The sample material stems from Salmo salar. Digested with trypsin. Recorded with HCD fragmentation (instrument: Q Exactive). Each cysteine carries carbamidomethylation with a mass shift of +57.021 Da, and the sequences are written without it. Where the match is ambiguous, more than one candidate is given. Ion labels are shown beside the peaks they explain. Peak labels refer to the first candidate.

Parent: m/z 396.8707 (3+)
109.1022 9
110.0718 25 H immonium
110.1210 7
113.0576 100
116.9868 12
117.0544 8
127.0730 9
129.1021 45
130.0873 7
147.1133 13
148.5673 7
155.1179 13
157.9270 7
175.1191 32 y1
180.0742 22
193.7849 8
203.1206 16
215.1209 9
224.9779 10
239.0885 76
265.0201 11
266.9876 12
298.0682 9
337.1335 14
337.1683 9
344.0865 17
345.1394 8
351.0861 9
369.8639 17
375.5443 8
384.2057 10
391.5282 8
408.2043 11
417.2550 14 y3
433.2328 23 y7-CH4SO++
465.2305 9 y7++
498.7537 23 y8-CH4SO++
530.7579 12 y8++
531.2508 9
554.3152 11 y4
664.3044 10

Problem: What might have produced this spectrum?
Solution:
1. KMVM(+15.99)EHNKR (confidence 0.95)

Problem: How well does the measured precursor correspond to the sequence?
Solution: Since the calculated m/z is 396.8707, the error works out to -0.1 ppm.